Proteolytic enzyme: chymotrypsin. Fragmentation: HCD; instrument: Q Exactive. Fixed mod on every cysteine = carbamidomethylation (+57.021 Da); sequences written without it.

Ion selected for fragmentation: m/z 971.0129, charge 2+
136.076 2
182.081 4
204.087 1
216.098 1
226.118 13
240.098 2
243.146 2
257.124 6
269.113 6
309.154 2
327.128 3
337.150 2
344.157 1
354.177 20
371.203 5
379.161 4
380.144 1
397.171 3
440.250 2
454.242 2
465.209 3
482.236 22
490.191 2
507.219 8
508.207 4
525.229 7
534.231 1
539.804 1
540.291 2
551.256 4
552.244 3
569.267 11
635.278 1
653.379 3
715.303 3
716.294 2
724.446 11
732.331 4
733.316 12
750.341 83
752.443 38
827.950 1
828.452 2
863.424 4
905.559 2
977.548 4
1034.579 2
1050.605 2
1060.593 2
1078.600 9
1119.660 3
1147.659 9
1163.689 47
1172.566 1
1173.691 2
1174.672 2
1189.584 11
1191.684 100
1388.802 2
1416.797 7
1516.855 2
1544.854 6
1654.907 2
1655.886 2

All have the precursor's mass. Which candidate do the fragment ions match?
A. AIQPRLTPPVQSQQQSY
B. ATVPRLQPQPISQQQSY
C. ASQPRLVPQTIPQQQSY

C, i.e. ASQPRLVPQTIPQQQSY. Matched b and y ions per candidate: 6 for A, 6 for B and 17 for C.

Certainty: 99%
Ion assignments: imm Y (136.08), y1 (182.08), internal SQ (216.10), internal QP (226.12), internal QQ (257.12), y2 (269.11), internal QQS (344.16), internal PQQ (354.18), y3-H2O (379.16), y3-NH3 (380.14), y3 (397.17), internal PQTI (440.25), internal PQQQ (482.24), y4-H2O (507.22), y4-NH3 (508.21), y4 (525.23), b10 2+ (539.80), b5 (540.29), internal PQQQS (569.27), y5-H2O (635.28), b6 (653.38), a7 (724.45), y6-H2O (732.33), y6-NH3 (733.32), y6 (750.34), b7 (752.44), y14 2+ (827.95), b15-NH3 2+ (828.45), y7 (863.42), b9 (977.55), a10 (1050.61), b10-H2O (1060.59), b10 (1078.60), a11 (1163.69), y10-NH3 (1172.57), y10 (1189.58), b11 (1191.68), a13 (1388.80), b13 (1416.80), a14 (1516.86), b14 (1544.85), b15-NH3 (1655.89)